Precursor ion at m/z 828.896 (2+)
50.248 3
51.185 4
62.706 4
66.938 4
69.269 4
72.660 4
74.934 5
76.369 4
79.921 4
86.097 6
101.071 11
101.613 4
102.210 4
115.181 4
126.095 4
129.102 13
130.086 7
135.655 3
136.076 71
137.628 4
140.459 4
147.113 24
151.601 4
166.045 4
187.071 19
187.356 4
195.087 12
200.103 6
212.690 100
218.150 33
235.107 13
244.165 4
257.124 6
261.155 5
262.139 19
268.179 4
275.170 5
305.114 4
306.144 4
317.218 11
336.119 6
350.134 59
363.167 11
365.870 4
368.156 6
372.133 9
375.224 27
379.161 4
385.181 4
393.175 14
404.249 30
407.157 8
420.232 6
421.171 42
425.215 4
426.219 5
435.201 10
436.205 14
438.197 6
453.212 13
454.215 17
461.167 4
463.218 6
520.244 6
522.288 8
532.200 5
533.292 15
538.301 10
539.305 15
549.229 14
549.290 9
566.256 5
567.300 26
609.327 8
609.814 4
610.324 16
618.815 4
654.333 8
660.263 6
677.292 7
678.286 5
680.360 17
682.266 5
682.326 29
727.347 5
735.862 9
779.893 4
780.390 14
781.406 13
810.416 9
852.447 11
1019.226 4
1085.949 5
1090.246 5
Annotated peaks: {"y1": 147.113, "y2": 218.150, "y3": 317.218, "y4": 404.249, "y5": 533.292, "y6": 680.360, "y7": 781.406, "y8": 852.447, "y11++": 618.815, "y12++": 654.333, "y13++": 735.862, "b2": 187.071, "b3": 350.134, "b4": 421.171, "b5": 549.229, "b6": 677.292, "y1-H2O": 129.102, "y1-NH3": 130.086, "y11-H2O++": 609.814, "y13-NH3++": 727.347, "b5-NH3": 532.200, "b6-NH3": 660.263, "a4": 393.175, "internal YAQ": 363.167, "internal QQQ": 385.181, "internal FESV": 463.218, "imm(Q)": 101.071, "imm(Y)": 136.076}
Suggested sequence: GEYAQQQATFESVAK (prob. 0.99)
Formula: C72H109N19O26
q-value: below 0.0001
From protein: Glutamate synthase [NADH] (CNAG_04862, J9VXJ9)
Protein's organism: Cryptococcus neoformans
Order not fixed by the main ion series: G1-E2

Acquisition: Species of origin: Cryptococcus neoformans VNI. Experimental condition: strain: clinical isolate 2807 (VNI); material: cytoplasmic protein extract of yeast cells; medium: minimal medium. Digest: trypsin. MS instrument: Q Exactive HF.